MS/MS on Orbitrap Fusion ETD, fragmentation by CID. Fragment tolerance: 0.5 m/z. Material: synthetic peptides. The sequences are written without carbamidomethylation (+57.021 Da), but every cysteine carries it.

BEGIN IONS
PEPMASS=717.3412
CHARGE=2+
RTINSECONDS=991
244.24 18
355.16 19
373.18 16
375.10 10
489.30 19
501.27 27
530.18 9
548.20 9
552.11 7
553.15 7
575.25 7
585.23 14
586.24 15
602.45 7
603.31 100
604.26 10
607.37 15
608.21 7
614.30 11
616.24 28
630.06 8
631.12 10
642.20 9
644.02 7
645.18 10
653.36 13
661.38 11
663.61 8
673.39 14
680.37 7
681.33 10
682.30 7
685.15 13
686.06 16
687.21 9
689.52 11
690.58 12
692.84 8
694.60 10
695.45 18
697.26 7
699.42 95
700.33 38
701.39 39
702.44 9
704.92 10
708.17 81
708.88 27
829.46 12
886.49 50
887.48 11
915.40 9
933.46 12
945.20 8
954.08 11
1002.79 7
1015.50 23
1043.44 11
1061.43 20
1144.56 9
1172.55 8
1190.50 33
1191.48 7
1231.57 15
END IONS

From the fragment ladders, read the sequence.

The precursor at m/z 717.3412 with charge 2+ has a neutral mass of 1432.668 Da.

Reading the y ions from the C-terminus, with water plus a proton (19.018) as the start:
y2 244.24: +225.22 = perhaps K/Q + P (order unknown)
y3 373.18: +128.94 = E
y4 501.27: +128.09 = K/Q
y5 614.30: +113.03 = L/I
y6 701.39: +87.09 = S
y7 829.46: +128.07 = K/Q
y8 886.49: +57.03 = G
y9 1015.50: +129.01 = E
y10 1144.56: +129.06 = E
y11 1231.57: +87.01 = S
Last y ion to MH+: 202.11 = perhaps A + M, or D + S, or T + T (order unknown)

b series from the N-terminal end, starting value H+ (1.007):
b ion 548.20: +547.19 = an unassigned stretch
b ion 933.46: +385.26 = an unassigned stretch
b ion 1061.43: +127.97 = K/Q
b ion 1190.50: +129.07 = E
Between the last b ion and the whole peptide (MH+ - H2O): 225.16 = perhaps K/Q + P (order unknown)

That gives [202.11 Da]SEEG(K/Q)SL(K/Q)E[225.22 Da]; these steps do not settle the rest. L stands for leucine or isoleucine, which have the same mass.

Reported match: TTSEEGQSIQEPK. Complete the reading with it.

202.11 Da is TT, whose residues add up to 202.095.
225.22 Da is PK, whose residues add up to 225.148.
Total: 1432.668 Da calculated, 1432.668 Da from the precursor.

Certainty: very high
Fragment annotation: 708.17 parent-H2O++, 886.49 y8, 701.39 y6, 1190.50 b11, 616.24 y11++, 501.27 y4, 1015.50 y9, 1061.43 b10, 355.16 y3-H2O, 244.24 y2, 373.18 y3, 1231.57 y11, 933.46 b9, 829.46 y7, 614.30 y5, 887.48 y8 iso1, 1043.44 b10-H2O, 702.44 y6 iso1, 530.18 b5-H2O, 1144.56 y10, 548.20 b5, 915.40 b9-H2O, 1172.55 b11-H2O, 1191.48 b11 iso1